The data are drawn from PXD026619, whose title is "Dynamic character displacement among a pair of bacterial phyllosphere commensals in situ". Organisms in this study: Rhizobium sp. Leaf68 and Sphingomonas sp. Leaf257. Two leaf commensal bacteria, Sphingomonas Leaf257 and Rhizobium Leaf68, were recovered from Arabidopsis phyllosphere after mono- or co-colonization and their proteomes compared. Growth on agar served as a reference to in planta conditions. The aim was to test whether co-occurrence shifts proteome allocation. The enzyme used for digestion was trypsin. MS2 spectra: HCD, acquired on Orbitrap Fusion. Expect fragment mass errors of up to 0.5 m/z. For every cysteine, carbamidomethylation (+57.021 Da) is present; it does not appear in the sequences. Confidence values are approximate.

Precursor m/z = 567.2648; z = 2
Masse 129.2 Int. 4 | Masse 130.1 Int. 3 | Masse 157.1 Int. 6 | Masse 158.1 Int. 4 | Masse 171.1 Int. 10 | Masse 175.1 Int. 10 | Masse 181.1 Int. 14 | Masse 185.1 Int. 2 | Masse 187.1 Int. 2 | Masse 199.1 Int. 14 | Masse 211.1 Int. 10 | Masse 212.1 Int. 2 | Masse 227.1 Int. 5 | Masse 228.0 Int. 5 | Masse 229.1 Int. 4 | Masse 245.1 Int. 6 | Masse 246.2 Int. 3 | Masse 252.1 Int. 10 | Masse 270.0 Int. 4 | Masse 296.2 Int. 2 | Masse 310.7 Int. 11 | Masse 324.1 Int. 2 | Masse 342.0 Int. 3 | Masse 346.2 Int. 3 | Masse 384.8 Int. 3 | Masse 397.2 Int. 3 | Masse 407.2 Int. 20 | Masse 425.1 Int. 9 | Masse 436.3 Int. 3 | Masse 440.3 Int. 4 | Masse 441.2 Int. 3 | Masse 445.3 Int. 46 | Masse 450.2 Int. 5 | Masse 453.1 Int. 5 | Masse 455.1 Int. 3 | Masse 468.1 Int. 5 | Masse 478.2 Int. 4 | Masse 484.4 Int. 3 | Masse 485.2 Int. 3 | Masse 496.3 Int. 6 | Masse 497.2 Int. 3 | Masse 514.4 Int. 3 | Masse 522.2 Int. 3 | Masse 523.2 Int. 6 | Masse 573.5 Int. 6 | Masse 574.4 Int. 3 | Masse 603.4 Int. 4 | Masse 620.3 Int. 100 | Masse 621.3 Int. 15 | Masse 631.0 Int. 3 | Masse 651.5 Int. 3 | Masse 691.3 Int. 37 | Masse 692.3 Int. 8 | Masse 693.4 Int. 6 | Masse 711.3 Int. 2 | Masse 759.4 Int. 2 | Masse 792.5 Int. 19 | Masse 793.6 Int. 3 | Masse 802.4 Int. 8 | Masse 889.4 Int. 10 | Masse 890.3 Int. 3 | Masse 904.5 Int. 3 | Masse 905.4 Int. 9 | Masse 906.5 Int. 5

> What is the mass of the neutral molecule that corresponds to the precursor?
A neutral mass of 1132.515 Da follows from (m/z − 1.00728) × 2.

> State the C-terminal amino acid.
Residue: arginine (R).

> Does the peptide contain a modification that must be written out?
No, there is none to report.

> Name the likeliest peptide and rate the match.
EDPTAPSNFR (prob. 99%)

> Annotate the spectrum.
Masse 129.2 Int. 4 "unknown" | Masse 130.1 Int. 3 "unknown" | Masse 157.1 Int. 6 "y1-H2O" | Masse 158.1 Int. 4 "unknown" | Masse 171.1 Int. 10 "unknown" | Masse 175.1 Int. 10 "y1" | Masse 181.1 Int. 14 "unknown" | Masse 185.1 Int. 2 "unknown" | Masse 187.1 Int. 2 "unknown" | Masse 199.1 Int. 14 "unknown" | Masse 211.1 Int. 10 "unknown" | Masse 212.1 Int. 2 "unknown" | Masse 227.1 Int. 5 "b2-H2O" | Masse 228.0 Int. 5 "unknown" | Masse 229.1 Int. 4 "unknown" | Masse 245.1 Int. 6 "b2" | Masse 246.2 Int. 3 "unknown" | Masse 252.1 Int. 10 "unknown" | Masse 270.0 Int. 4 "unknown" | Masse 296.2 Int. 2 "unknown" | Masse 310.7 Int. 11 "y5^2" | Masse 324.1 Int. 2 "b3-H2O" | Masse 342.0 Int. 3 "unknown" | Masse 346.2 Int. 3 "y6^2" | Masse 384.8 Int. 3 "unknown" | Masse 397.2 Int. 3 "unknown" | Masse 407.2 Int. 20 "unknown" | Masse 425.1 Int. 9 "b4-H2O" | Masse 436.3 Int. 3 "y3" | Masse 440.3 Int. 4 "unknown" | Masse 441.2 Int. 3 "unknown" | Masse 445.3 Int. 46 "y8^2" | Masse 450.2 Int. 5 "unknown" | Masse 453.1 Int. 5 "unknown" | Masse 455.1 Int. 3 "unknown" | Masse 468.1 Int. 5 "unknown" | Masse 478.2 Int. 4 "unknown" | Masse 484.4 Int. 3 "unknown" | Masse 485.2 Int. 3 "unknown" | Masse 496.3 Int. 6 "b5-H2O" | Masse 497.2 Int. 3 "b5-H2O isotope" | Masse 514.4 Int. 3 "unknown" | Masse 522.2 Int. 3 "unknown" | Masse 523.2 Int. 6 "unknown" | Masse 573.5 Int. 6 "unknown" | Masse 574.4 Int. 3 "unknown" | Masse 603.4 Int. 4 "y5-NH3" | Masse 620.3 Int. 100 "y5" | Masse 621.3 Int. 15 "y5 isotope" | Masse 631.0 Int. 3 "unknown" | Masse 651.5 Int. 3 "unknown" | Masse 691.3 Int. 37 "y6" | Masse 692.3 Int. 8 "y6 isotope" | Masse 693.4 Int. 6 "unknown" | Masse 711.3 Int. 2 "unknown" | Masse 759.4 Int. 2 "unknown" | Masse 792.5 Int. 19 "y7" | Masse 793.6 Int. 3 "y7 isotope" | Masse 802.4 Int. 8 "unknown" | Masse 889.4 Int. 10 "y8" | Masse 890.3 Int. 3 "y8 isotope" | Masse 904.5 Int. 3 "unknown" | Masse 905.4 Int. 9 "unknown" | Masse 906.5 Int. 5 "unknown"

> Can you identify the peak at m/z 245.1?
m/z 245.1 represents b2, namely the first 2 residues (ED), charge 1+.

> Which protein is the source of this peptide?
Carbamoyl phosphate synthase small chain (carA, A0A7Y7QRV3, Sphingomonas sanguinis), residues 97 to 106.

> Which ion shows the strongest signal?
You are looking at y5 at m/z 620.3, which corresponds to the last 5 residues (PSNFR), charge 1+.